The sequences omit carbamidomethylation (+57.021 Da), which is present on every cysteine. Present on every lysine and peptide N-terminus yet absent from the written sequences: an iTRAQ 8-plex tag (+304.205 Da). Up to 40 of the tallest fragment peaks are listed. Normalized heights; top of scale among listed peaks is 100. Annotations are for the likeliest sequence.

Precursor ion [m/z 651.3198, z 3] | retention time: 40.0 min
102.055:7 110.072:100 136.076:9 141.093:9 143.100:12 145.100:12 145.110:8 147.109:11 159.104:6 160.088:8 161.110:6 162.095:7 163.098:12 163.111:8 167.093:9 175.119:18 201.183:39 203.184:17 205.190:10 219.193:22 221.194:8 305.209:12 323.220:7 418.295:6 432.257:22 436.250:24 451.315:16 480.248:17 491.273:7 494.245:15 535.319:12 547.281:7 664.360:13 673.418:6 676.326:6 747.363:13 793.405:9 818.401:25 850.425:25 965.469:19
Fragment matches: 175.119 [y1 +R]; 432.257 [y4 +VAS]; 547.281 [y5 +D]; 676.326 [y6 +E]; 747.363 [y7 +A]; 818.401 [y8 +A]; 965.469 [y9 +F]; 436.250 [b1 +M]; 535.319 [b2 +V]; 664.360 [b3 +E]; 793.405 [b4 +E]; 850.425 [b5 +G]; 494.245 [b6++ +H]; 102.055 [immonium E]; 110.072 [immonium H]
Potential peptides:
1. MVEEGHFAAEDVASR, near certain
Molecular formula: C76[13C]7H130N23[15N]O28S | Precursor error: -1.9 ppm | Explained intensity: 52% | Bond coverage: 12 of 14

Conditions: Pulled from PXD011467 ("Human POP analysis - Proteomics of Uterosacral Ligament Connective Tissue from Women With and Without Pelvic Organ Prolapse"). The sample under study is from Homo sapiens. Sample conditions: material: uterosacral ligament connective tissue. The proteins underwent trypsin digestion. Run on Q Exactive.